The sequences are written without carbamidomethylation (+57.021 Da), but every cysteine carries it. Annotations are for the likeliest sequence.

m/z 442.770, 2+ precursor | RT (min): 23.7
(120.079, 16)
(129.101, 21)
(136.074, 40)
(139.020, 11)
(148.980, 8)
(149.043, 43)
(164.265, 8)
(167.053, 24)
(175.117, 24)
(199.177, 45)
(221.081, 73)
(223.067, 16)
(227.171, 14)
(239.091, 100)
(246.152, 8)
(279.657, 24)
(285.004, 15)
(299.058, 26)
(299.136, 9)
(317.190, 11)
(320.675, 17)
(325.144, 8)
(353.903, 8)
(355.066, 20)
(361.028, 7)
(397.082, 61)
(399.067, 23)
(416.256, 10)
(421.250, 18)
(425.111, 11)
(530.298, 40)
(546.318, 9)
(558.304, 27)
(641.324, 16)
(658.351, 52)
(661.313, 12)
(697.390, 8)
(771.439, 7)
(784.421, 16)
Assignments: y1 +R (175.117); y2 +A (246.152); y3 +A (317.190); y4 +V (416.256); y5 +N (530.298); y6 +Q (658.351); y7 +L (771.439); b2 +LL (227.171); y6-NH3 (641.324); a2 (199.177)
Top candidate: LLQNVAAR
Assignment confidence: 99%
Could also be: none in contention
PTMs: none; Calculated monoisotopic mass: 883.5240 Da; Matched intensity: 25%; Backbone bonds with an ion: 7 of 7; Observed mass: 883.525 Da

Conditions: Material from Arabidopsis thaliana was analysed. The proteins had been digested by trypsin. Measured on Orbitrap Exploris 480 (HCD).